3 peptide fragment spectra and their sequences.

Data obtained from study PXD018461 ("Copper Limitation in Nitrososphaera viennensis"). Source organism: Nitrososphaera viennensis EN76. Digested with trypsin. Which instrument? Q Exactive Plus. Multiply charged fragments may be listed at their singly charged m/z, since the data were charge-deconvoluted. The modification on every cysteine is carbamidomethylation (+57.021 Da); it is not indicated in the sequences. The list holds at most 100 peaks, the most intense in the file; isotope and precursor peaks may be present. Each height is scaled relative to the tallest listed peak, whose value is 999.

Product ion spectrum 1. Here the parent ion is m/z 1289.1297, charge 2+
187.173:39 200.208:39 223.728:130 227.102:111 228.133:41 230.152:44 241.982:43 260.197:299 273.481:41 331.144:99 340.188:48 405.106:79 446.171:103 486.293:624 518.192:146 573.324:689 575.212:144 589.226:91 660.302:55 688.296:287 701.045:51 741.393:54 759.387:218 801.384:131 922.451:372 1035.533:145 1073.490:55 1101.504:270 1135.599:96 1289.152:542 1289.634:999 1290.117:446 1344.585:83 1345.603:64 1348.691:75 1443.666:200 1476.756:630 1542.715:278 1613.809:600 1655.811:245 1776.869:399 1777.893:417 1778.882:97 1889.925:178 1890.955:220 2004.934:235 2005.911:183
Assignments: 260.197 -> y2, 486.293 -> y4, 573.324 -> y5, 759.387 -> y7, 922.451 -> y8, 1035.533 -> y9, 1348.691 -> y12, 1476.756 -> y14, 1613.809 -> y15, 1776.869 -> y16, 331.144 -> b3, 446.171 -> b4, 575.212 -> b5, 688.296 -> b6, 801.384 -> b7, 1101.504 -> b9, 1344.585 -> b12, 1443.666 -> b13, 1542.715 -> b14, 1655.811 -> b15, 1889.925 -> b17, 2004.934 -> b18, 660.302 -> a6, 227.102 -> internal PE, 340.188 -> internal PEL, 405.106 -> internal CDE, 518.192 -> internal CDEL
Plausible peptides:
1) AVCDELIYHGADVVIYADSPELK [confident, 99%]
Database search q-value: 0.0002
Protein: Putative electron transfer flavoprotein, subunit alpha (etfA, A0A060HFD4)
Protein's organism: Nitrososphaera viennensis
Neutral mass: 2576.245 Da

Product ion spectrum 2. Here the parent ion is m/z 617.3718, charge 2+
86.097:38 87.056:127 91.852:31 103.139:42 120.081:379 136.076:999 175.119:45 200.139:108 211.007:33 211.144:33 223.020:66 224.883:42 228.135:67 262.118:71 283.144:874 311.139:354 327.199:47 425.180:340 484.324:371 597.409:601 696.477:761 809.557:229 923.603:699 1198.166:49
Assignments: 175.119 -> y1, 484.324 -> y4, 597.409 -> y5, 696.477 -> y6, 809.557 -> y7, 923.603 -> y8, 311.139 -> b2, 425.180 -> b3, 283.144 -> a2, 200.139 -> internal NL-CO, 211.144 -> internal LP, 228.135 -> internal NL, 262.118 -> internal FN, 86.097 -> imm. L/I, 87.056 -> imm. N, 120.081 -> imm. F, 136.076 -> imm. Y
Plausible peptides:
1) YFNLVLPLVR [confident, 99%]
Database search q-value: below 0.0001
Protein: Putative O-methyltransferase (NVIE_021230, A0A060HMK3)
Protein's organism: Nitrososphaera viennensis
Neutral mass: 1232.729 Da

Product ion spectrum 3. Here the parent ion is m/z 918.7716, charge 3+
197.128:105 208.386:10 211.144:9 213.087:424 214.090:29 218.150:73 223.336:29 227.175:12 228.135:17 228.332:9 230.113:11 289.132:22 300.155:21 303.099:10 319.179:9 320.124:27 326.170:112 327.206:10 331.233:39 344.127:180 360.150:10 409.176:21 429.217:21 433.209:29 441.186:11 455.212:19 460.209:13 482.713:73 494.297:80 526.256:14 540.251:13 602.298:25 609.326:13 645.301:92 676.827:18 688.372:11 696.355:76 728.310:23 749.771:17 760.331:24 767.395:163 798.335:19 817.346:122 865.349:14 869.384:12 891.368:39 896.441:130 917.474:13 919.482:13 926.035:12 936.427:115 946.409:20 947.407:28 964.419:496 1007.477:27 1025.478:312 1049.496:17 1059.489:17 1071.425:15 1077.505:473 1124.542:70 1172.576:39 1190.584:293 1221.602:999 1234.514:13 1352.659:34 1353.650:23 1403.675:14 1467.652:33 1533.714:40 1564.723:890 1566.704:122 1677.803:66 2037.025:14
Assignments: 218.150 -> y2, 331.233 -> y3, 494.297 -> y4, 609.326 -> y5, 696.355 -> y6, 767.395 -> y7, 896.441 -> y8, 1025.478 -> y9, 1124.542 -> y10, 1221.602 -> y11, 676.827 -> y12²⁺, 1467.652 -> y13, 1564.723 -> y14, 1677.803 -> y15, 289.132 -> b2, 645.301 -> b6, 760.331 -> b7, 817.346 -> b8, 409.176 -> b8²⁺, 964.419 -> b9, 482.713 -> b9²⁺, 1077.505 -> b10, 1190.584 -> b11, 1533.714 -> b14, 1007.477 -> y9-H2O, 602.298 -> y11-H2O²⁺, 946.409 -> b9-H2O, 1059.489 -> b10-H2O, 1172.576 -> b11-H2O, 936.427 -> a9, 197.128 -> internal PV, 211.144 -> internal LP, 213.087 -> internal PD, 227.175 -> internal IL, 228.135 -> internal AGV, 320.124 -> internal DGF, 326.170 -> internal LPD, 344.127 -> internal PDM, 433.209 -> internal DGFI, 455.212 -> internal PVEE, 540.251 -> internal PDMPV, 214.090 -> internal PD iso1
Plausible peptides:
1) CKEAGVDGFILPDMPVEEASDYLAK [confident, 99%]
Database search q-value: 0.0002
Protein: Tryptophan synthase alpha chain (trpA, A0A060HHB2)
Protein's organism: Nitrososphaera viennensis
Neutral mass: 2753.293 Da